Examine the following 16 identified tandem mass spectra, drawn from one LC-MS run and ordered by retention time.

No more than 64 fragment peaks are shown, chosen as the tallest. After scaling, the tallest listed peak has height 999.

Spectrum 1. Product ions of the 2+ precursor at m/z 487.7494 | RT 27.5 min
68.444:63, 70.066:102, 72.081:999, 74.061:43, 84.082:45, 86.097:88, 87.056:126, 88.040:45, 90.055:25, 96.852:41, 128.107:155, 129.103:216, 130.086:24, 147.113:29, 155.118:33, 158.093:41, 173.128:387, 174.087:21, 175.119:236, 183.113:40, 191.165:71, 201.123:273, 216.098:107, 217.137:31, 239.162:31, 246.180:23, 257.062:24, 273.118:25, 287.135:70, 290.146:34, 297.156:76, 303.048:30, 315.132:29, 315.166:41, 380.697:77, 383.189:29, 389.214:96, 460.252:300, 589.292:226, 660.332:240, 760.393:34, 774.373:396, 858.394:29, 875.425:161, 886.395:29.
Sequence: VTNAEAVDR (0.99)
Theoretical neutral mass: 973.4829 Da | Mass error: +1.4 ppm | Bond coverage: 8 of 8 | Taxon: Pseudomonas aeruginosa | Precursor neutral mass: 973.484 Da
Fragment matches:
175.12  y1+
290.15  y2+
389.21  y3+
460.25  y4+
589.29  y5+
660.33  y6+
774.37  y7+
875.43  y8+
201.12  b2+
315.17  b3+
158.09  y1-NH3+
273.12  y2-NH3+
858.39  y8-NH3+
183.11  b2-H2O+
297.16  b3-H2O+
173.13  a2+
216.10  int. TN
287.14  int. TNA
315.13  int. NAE
72.08  imm V
74.06  imm T
87.06  imm N
88.04  imm D

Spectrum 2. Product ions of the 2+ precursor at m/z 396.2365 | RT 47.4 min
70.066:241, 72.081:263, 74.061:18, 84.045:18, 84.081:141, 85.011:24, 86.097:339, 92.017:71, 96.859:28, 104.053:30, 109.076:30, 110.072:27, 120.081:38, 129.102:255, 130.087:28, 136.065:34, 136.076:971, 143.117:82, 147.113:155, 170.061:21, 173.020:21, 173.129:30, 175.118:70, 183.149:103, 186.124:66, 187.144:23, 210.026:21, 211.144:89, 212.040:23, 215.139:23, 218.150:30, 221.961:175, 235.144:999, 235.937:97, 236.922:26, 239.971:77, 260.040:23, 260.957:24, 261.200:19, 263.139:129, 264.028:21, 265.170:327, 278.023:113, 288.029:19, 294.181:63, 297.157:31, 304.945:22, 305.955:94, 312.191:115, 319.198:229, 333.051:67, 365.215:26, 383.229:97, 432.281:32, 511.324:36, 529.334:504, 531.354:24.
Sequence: YVPLTAK (0.99)
Theoretical neutral mass: 790.4589 Da | Mass error: -0.6 ppm | Bond coverage: 5 of 6 | Taxon: Pseudomonas aeruginosa | Precursor neutral mass: 790.458 Da
Fragment matches:
147.11  y1+
218.15  y2+
319.20  y3+
432.28  y4+
529.33  y5+
265.17  y5++
263.14  b2+
129.10  y1-H2O+
130.09  y1-NH3+
511.32  y5-H2O+
235.14  a2+
183.15  int. PL-CO
187.14  int. LT-CO
211.14  int. PL
215.14  int. LT
294.18  int. PLT-H2O
312.19  int. PLT
383.23  int. PLTA
70.07  imm P
72.08  imm V
74.06  imm T
84.08  imm K-NH3
86.10  imm L/I
136.08  imm Y

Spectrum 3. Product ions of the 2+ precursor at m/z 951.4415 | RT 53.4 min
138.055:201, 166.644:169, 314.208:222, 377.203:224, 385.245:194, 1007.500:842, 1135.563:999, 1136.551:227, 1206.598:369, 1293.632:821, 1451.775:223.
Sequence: ESTYQSAGAGGSTSQITEK (0.90)
Theoretical neutral mass: 1900.8650 Da | Mass error: +1.8 ppm | Bond coverage: 5 of 18 | Taxon: Pseudomonas aeruginosa | Precursor neutral mass: 1900.868 Da
Fragment matches:
377.20  y3+
1007.50  y10+
1135.56  y12+
1206.60  y13+
1293.63  y14+

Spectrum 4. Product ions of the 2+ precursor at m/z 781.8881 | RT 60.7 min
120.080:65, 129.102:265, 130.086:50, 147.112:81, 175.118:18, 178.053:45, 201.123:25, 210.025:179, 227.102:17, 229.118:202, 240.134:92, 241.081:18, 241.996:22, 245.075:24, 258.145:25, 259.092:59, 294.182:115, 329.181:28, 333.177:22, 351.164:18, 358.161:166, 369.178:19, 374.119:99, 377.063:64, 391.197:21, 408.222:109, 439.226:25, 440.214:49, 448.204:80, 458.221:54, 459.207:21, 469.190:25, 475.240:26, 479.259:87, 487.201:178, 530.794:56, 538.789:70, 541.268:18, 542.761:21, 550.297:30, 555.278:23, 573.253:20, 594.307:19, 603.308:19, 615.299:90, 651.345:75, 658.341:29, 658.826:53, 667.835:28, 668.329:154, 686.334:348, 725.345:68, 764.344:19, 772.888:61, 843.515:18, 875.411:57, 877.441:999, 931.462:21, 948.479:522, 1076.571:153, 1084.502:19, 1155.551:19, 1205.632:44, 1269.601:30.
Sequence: LDEEKAPETAANFK (0.99)
Theoretical neutral mass: 1561.7624 Da | Mass error: -0.5 ppm | Bond coverage: 12 of 13 | Taxon: Pseudomonas aeruginosa | Precursor neutral mass: 1561.762 Da
Fragment matches:
147.11  y1+
294.18  y2+
408.22  y3+
479.26  y4+
550.30  y5+
651.35  y6+
877.44  y8+
439.23  y8++
948.48  y9+
1076.57  y10+
538.79  y10++
603.31  y11++
667.84  y12++
725.35  y13++
229.12  b2+
358.16  b3+
487.20  b4+
615.30  b5+
686.33  b6+
1084.50  b10+
542.76  b10++
1155.55  b11+
1269.60  b12+
129.10  y1-H2O+
130.09  y1-NH3+
391.20  y3-NH3+
931.46  y9-NH3+
594.31  y11-H2O++
658.83  y12-H2O++
469.19  b4-H2O+
668.33  b6-H2O+
448.20  b8-NH3++
201.12  a2+
459.21  a4+
658.34  a6+
772.89  p-H2O++
227.10  int. PE
240.13  int. EK-H2O
241.08  int. EE-H2O
245.08  int. DE
258.15  int. EK
259.09  int. EE
329.18  int. EKA
374.12  int. DEE
458.22  int. EEKA
120.08  imm F

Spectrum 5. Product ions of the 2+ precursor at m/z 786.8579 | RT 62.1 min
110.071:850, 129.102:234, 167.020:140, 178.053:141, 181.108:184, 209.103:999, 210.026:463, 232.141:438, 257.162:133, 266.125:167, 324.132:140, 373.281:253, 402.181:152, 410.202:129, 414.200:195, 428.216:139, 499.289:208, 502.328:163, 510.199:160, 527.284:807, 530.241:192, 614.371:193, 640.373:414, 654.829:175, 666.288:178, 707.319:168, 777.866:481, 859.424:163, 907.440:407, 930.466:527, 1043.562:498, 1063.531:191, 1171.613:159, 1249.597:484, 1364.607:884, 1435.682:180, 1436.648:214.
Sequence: HADGEGVTVLC(cam)SDGR (0.90)
Theoretical neutral mass: 1571.6998 Da | Mass error: +0.9 ppm | Bond coverage: 7 of 14 | Taxon: Pseudomonas aeruginosa | Precursor neutral mass: 1571.701 Da
Fragment matches:
232.14  y2+
707.32  y6+
907.44  y8+
1063.53  y10+
1249.60  y12+
1364.61  y13+
1435.68  y14+
209.10  b2+
324.13  b3+
510.20  b5+
666.29  b7+
181.11  a2+
777.87  p-H2O++
110.07  imm H

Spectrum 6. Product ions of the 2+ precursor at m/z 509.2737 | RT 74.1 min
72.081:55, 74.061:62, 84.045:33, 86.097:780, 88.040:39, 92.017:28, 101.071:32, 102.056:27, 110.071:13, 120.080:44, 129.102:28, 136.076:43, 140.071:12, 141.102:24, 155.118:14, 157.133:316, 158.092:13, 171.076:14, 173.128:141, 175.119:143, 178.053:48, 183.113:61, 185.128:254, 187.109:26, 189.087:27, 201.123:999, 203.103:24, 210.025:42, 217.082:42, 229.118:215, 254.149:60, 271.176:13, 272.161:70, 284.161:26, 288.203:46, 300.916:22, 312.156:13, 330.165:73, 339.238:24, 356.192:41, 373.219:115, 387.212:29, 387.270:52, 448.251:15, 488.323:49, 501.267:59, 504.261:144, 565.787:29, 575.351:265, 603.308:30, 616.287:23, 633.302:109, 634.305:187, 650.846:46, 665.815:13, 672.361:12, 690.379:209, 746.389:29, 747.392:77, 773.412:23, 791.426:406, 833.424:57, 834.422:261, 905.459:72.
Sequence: LASLEMPTR (0.99)
Theoretical neutral mass: 1016.5325 Da | Mass error: +0.4 ppm | Bond coverage: 6 of 8 | Taxon: Pseudomonas aeruginosa | Precursor neutral mass: 1016.533 Da
Fragment matches:
175.12  y1+
373.22  y3+
504.26  y4+
633.30  y5+
746.39  y6+
833.42  y7+
185.13  b2+
272.16  b3+
158.09  y1-NH3+
356.19  y3-NH3+
254.15  b3-H2O+
157.13  a2+
74.06  imm T
84.05  imm E-H2O
86.10  imm L/I
102.06  imm E
Further peaks fit a co-eluting peptide: DLTDSTVLR/2 at m/z 510.27, with b2+ 229.12, y2+ 288.20, b3+ 330.17, y3+ 387.27, y5+ 575.35, y6+ 690.38, y7+ 791.43

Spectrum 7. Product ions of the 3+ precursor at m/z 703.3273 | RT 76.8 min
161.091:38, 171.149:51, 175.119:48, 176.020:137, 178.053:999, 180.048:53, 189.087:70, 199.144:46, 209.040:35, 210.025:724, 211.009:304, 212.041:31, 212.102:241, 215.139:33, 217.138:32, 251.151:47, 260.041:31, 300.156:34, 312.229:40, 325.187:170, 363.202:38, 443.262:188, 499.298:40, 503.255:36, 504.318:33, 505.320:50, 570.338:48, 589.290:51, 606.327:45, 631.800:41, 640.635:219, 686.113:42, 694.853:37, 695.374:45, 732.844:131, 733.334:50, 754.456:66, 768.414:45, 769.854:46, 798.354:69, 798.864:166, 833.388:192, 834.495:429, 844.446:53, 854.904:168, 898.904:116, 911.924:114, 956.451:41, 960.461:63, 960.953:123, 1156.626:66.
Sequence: STPNLMMAC(cam)SSGKHYPQAK (0.90)
Theoretical neutral mass: 2106.9649 Da | Mass error: -2.3 ppm | Bond coverage: 8 of 18 | Taxon: Pseudomonas aeruginosa | Precursor neutral mass: 2106.960 Da
Fragment matches:
443.26  y4+
606.33  y5+
631.80  y11++
732.84  y13++
798.35  y14++
854.90  y15++
911.92  y16++
960.46  y17++
640.64  y17+++
189.09  b2+
589.29  y5-NH3+
161.09  a2+

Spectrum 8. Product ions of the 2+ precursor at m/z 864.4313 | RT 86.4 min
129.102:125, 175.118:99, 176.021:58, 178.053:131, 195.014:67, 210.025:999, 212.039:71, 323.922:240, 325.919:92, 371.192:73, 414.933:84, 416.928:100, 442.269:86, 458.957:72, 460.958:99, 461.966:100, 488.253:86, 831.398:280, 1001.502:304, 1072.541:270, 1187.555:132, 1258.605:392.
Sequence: LAEGVADAGILDDGQQR (0.99)
Theoretical neutral mass: 1726.8486 Da | Mass error: -0.3 ppm | Bond coverage: 8 of 16 | Taxon: Pseudomonas aeruginosa | Precursor neutral mass: 1726.848 Da
Fragment matches:
175.12  y1+
488.25  y4+
831.40  y7+
1001.50  y9+
1072.54  y10+
1187.56  y11+
1258.61  y12+
371.19  b4+

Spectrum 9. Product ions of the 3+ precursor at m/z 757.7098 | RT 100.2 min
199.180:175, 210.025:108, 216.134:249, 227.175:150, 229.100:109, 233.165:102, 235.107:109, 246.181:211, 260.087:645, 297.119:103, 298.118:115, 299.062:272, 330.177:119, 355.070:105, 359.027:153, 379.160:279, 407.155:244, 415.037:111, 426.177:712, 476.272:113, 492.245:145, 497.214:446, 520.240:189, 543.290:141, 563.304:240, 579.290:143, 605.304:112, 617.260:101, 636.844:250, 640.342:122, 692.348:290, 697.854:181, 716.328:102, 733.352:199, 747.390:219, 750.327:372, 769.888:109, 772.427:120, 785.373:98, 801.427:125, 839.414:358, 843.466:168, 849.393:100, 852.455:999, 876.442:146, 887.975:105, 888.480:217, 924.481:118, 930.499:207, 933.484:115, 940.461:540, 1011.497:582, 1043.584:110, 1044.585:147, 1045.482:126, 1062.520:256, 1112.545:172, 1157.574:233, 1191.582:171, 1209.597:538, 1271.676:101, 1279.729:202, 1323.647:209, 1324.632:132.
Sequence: SGDFLNVSKNPTATFESTEVK (0.99)
Theoretical neutral mass: 2270.1067 Da | Mass error: +0.4 ppm | Bond coverage: 14 of 20 | Taxon: Pseudomonas aeruginosa | Precursor neutral mass: 2270.108 Da
Fragment matches:
246.18  y2+
476.27  y4+
563.30  y5+
692.35  y6+
839.41  y7+
940.46  y8+
1011.50  y9+
1112.55  y10+
1209.60  y11+
605.30  y11++
1323.65  y12+
769.89  y14++
876.44  y16++
260.09  b3+
407.16  b4+
520.24  b5+
733.35  b7+
1062.52  b10+
1191.58  y11-H2O+
617.26  b6-NH3+
716.33  b7-NH3+
379.16  a4+
492.25  a5+
216.13  int. SK
330.18  int. SKN
Further peaks fit a co-eluting peptide: IEPMLSAGQVEALR/2 at m/z 757.41, with y7+ 772.43, y8+ 843.47, y9+ 930.50, y10+ 1043.58, y12+ 1271.68

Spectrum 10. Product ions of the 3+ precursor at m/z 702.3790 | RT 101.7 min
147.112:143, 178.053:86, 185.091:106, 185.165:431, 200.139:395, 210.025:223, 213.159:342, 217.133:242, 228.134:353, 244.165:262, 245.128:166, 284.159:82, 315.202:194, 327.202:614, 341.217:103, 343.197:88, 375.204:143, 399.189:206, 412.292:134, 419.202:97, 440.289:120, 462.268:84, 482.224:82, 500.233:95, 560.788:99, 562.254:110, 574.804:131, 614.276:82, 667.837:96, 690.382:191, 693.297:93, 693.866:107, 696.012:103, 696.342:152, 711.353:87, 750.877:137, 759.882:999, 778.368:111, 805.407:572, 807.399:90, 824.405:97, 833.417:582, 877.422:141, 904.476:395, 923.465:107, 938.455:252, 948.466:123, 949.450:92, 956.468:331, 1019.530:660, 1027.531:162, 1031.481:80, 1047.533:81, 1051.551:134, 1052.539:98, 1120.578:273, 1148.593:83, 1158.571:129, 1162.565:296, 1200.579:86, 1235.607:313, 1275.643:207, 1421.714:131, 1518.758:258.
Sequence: VLNIFPSVDTPTC(cam)ATSVRK (0.90)
Theoretical neutral mass: 2104.0987 Da | Mass error: +7.8 ppm | Bond coverage: 10 of 18 | Taxon: Pseudomonas aeruginosa | Precursor neutral mass: 2104.115 Da
Fragment matches:
147.11  y1+
1019.53  y9+
1120.58  y10+
560.79  y10++
1235.61  y11+
667.84  y12++
1421.71  y13+
711.35  y13++
1518.76  y14+
759.88  y14++
833.42  y15++
213.16  b2+
327.20  b3+
440.29  b4+
904.48  y8-H2O+
750.88  y14-H2O++
824.41  y15-H2O++
185.17  a2+
412.29  a4+
185.09  int. PS
200.14  int. LN-CO
217.13  int. FP-CO
228.13  int. LN
245.13  int. FP
284.16  int. PSV
341.22  int. LNI
375.20  int. NIF
399.19  int. PSVD
500.23  int. PSVDT

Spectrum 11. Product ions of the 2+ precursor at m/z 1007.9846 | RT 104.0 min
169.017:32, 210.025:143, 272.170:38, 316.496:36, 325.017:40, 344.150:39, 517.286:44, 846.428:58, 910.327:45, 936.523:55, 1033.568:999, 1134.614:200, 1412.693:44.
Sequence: GTDDLTDYTPPPEEVLPR (0.90)
Theoretical neutral mass: 2013.9531 Da | Mass error: +0.8 ppm | Bond coverage: 5 of 17 | Taxon: Pseudomonas aeruginosa | Precursor neutral mass: 2013.955 Da
Fragment matches:
272.17  y2+
936.52  y8+
1033.57  y9+
517.29  y9++
1134.61  y10+
1412.69  y12+

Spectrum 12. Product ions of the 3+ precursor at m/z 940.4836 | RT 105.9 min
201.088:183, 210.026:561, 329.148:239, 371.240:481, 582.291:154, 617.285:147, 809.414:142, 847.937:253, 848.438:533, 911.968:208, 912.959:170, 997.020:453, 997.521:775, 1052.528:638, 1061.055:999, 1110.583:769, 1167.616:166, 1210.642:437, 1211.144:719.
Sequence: AEQASLVQLGGAPAETWDQPRKDVPR (0.90)
Theoretical neutral mass: 2818.4362 Da | Mass error: -2.6 ppm | Bond coverage: 9 of 25 | Taxon: Pseudomonas aeruginosa | Precursor neutral mass: 2818.429 Da
Fragment matches:
371.24  y3+
847.94  y14++
911.97  y16++
997.02  y18++
1061.06  y19++
1210.64  y22++
201.09  b2+
329.15  b3+
997.52  b10+
1167.62  b22++
1052.53  y19-NH3++
582.29  b6-H2O+
809.41  b8-H2O+
1211.14  y22++ isotope

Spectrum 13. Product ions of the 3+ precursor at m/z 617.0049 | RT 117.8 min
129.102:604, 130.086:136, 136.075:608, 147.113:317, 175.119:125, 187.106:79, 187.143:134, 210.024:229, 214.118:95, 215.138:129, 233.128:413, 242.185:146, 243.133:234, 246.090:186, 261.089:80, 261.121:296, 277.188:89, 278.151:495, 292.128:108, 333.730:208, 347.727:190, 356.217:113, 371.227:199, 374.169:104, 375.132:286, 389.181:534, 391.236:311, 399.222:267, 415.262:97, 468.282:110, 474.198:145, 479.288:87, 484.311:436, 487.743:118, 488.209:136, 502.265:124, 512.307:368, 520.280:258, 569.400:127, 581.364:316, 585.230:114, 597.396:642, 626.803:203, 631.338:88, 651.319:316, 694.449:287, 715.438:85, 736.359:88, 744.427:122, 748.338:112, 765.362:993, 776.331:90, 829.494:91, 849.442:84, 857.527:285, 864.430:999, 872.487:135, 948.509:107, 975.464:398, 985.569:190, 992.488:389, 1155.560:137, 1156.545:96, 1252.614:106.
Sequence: IKELLPYQVNMEIMK (0.99)
Theoretical neutral mass: 1847.9889 Da | Mass error: +2.1 ppm | Bond coverage: 13 of 14 | Taxon: Pseudomonas aeruginosa | Precursor neutral mass: 1847.993 Da
Fragment matches:
147.11  y1+
278.15  y2+
391.24  y3+
520.28  y4+
651.32  y5+
765.36  y6+
864.43  y7+
992.49  y8+
1155.56  y9+
1252.61  y10+
626.80  y10++
242.19  b2+
371.23  b3+
484.31  b4+
597.40  b5+
694.45  b6+
347.73  b6++
985.57  b8+
129.10  y1-H2O+
130.09  y1-NH3+
502.27  y4-H2O+
748.34  y6-NH3+
975.46  y8-NH3+
487.74  y8-H2O++
569.40  a5+
214.12  int. VN
215.14  int. EL-CO
233.13  int. PY-CO
243.13  int. EL
246.09  int. NM
261.09  int. ME
261.12  int. PY
292.13  int. YQ
356.22  int. ELL
375.13  int. NME
389.18  int. PYQ
474.20  int. VNME
136.08  imm Y

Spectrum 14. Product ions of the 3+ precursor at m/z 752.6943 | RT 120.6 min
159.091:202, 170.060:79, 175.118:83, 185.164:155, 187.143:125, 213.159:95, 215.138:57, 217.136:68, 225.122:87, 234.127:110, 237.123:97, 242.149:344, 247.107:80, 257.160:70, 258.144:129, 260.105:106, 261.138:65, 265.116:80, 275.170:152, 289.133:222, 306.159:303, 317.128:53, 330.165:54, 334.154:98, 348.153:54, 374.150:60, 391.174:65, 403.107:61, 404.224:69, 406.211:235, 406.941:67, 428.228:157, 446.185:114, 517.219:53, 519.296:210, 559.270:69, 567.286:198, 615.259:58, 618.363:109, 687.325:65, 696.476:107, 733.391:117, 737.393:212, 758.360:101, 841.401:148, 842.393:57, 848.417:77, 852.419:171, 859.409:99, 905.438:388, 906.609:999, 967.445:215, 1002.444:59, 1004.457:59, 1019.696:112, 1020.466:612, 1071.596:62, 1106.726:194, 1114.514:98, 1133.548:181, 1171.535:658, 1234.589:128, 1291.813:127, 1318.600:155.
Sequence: LQWMQATYTLDGDDVLMQK (0.99)
Theoretical neutral mass: 2255.0602 Da | Mass error: +0.4 ppm | Bond coverage: 16 of 18 | Taxon: Pseudomonas aeruginosa | Precursor neutral mass: 2255.061 Da
Fragment matches:
275.17  y2+
406.21  y3+
519.30  y4+
618.36  y5+
733.39  y6+
848.42  y7+
905.44  y8+
1020.47  y9+
1133.55  y10+
1234.59  y11+
242.15  b2+
428.23  b3+
559.27  b4+
687.33  b5+
758.36  b6+
859.41  b7+
257.16  y2-H2O+
258.14  y2-NH3+
225.12  b2-NH3+
841.40  b7-H2O+
1004.46  b8-H2O+
185.16  int. VL-CO
187.14  int. TL-CO
213.16  int. VL
215.14  int. TL
237.12  int. TY-CO
247.11  int. TY-H2O
260.11  int. MQ
265.12  int. TY
330.17  int. TLD
403.11  int. DGDD
446.19  int. QWM
517.22  int. WMQA
159.09  imm W
Further peaks fit a co-eluting peptide: WFGFDDGIYSAAR/2 at m/z 752.85, with y1+ 175.12, b2+ 334.15, b3+ 391.17, y4+ 404.22, y5+ 567.29, y7+ 737.39, y8+ 852.42, y9+ 967.45, y10+ 1114.51, y11+ 1171.54, y12+ 1318.60

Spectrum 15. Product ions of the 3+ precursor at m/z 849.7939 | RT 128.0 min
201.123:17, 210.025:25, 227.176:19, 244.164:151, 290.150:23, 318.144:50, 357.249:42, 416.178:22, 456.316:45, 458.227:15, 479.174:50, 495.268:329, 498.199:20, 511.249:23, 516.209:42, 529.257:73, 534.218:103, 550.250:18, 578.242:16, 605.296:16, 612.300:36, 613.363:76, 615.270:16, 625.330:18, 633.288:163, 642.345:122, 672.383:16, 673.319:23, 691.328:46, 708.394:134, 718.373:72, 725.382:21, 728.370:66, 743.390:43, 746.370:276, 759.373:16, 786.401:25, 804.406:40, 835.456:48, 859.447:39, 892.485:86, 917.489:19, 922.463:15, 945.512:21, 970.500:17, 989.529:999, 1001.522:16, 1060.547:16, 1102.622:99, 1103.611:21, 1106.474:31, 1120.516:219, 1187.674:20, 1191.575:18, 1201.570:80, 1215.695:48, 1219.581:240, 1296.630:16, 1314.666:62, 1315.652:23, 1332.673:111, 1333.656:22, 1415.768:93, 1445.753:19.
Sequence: ISQEALTFDDVLLIPGYSEVLPK (0.99)
Theoretical neutral mass: 2546.3520 Da | Mass error: +3.1 ppm | Bond coverage: 16 of 22 | Taxon: Pseudomonas aeruginosa | Precursor neutral mass: 2546.360 Da
Fragment matches:
244.16  y2+
357.25  y3+
456.32  y4+
672.38  y6+
835.46  y7+
892.49  y8+
989.53  y9+
495.27  y9++
1102.62  y10+
1215.70  y11+
201.12  b2+
458.23  b4+
529.26  b5+
642.35  b6+
743.39  b7+
1120.52  b10+
1219.58  b11+
1332.67  b12+
1445.75  b13+
511.25  b5-H2O+
725.38  b7-H2O+
1201.57  b11-H2O+
1314.67  b12-H2O+
1315.65  b12-NH3+
227.18  int. LL
318.14  int. PGY
416.18  int. SQEA
479.17  int. TFDD
534.22  int. PGYSE
633.29  int. PGYSEV

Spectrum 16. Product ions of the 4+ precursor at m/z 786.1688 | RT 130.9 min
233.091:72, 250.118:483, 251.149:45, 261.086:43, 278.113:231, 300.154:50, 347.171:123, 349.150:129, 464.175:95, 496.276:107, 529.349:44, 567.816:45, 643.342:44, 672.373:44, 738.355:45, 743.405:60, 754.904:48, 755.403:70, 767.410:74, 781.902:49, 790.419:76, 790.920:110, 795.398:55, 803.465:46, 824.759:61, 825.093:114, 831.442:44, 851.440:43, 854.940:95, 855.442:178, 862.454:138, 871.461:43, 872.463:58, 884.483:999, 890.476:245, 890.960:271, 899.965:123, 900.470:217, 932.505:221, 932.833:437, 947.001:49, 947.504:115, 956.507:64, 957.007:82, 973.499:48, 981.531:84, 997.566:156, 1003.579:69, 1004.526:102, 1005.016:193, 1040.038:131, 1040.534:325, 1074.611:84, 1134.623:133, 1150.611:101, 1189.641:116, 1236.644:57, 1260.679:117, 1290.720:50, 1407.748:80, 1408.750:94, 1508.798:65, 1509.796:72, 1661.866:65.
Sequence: AQFPLIGDPTHQLTNAFGVHIPEEGLALR (0.90)
Theoretical neutral mass: 3140.6407 Da | Mass error: +1.7 ppm | Bond coverage: 12 of 28 | Taxon: Pseudomonas aeruginosa | Precursor neutral mass: 3140.646 Da
Fragment matches:
529.35  y5+
884.48  y8+
997.57  y9+
1134.62  y10+
567.82  y10++
1290.72  y12+
1508.80  y14+
754.90  y14++
862.45  y16++
1150.61  y21++
767.41  y21+++
1236.64  y23++
824.76  y23+++
932.51  y26+++
981.53  y27+++
347.17  b3+
1040.53  b10+
1004.53  b19++
781.90  p-NH3++++
300.15  int. EGL
496.28  int. PLIGD
755.40  y14++ isotope
825.09  y23+++ isotope
932.83  y26+++ isotope
1509.80  y14+ isotope

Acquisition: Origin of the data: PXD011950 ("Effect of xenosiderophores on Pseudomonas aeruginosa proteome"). Sample source (organism): Pseudomonas aeruginosa PAO1. Sample conditions: strain: PAO1; material: cell lysate; medium: iron-starvation medium. Protein cleavage by trypsin. The peptides were measured on Q Exactive.